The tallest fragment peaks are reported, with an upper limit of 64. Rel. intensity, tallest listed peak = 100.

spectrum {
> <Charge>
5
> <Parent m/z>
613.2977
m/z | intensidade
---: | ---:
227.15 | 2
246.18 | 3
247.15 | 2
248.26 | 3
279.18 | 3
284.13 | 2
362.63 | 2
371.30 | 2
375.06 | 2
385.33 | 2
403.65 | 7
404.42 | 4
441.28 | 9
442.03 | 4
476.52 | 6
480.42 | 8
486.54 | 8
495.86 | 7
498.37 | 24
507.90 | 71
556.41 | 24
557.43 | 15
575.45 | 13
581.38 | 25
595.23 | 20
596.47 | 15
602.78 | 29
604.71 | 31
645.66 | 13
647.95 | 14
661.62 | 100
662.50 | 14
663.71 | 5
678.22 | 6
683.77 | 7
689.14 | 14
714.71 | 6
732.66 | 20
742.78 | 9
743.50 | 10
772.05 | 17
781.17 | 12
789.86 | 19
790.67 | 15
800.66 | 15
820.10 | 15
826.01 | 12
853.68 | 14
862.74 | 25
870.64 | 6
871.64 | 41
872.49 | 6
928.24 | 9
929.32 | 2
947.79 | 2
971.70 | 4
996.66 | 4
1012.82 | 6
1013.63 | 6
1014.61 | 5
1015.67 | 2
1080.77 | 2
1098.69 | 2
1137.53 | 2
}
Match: RGVEYHSANPPLYDSSTFHQTSLGGDVK, 99%
Modified residues: none
Theoretical neutral mass: 3061.4530 Da
Matched intensity: 49%
Bond coverage: 9 of 27
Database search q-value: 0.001
Measured neutral mass: 3061.452 Da
Order not fixed by the main ion series: R1-N9, S16-S22, L23-D26, V27-K28
Ions assigned:
y2	246.18
b9²⁺	507.90
b10²⁺	556.41
y16³⁺	581.38
b11²⁺	604.71
b12²⁺	661.62
y13²⁺	689.14
y14²⁺	732.66
b13²⁺	742.78
y15²⁺	789.86
b14²⁺	800.66
b22³⁺	826.01
y16²⁺	871.64
y17²⁺	928.24

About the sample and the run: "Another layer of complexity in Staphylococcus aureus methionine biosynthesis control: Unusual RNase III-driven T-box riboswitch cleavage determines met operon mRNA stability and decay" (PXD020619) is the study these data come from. Taxonomy: Staphylococcus aureus subsp. aureus str. Newman. The sample: strain: Newman; material: cells; medium: chemically defined medium without methionine; treatment: methionine addition after methionine deprivation; dose: 10 mM methionine. Enzymatic digestion was performed using trypsin. Fragment masses are of low resolution, good to about 0.5 m/z.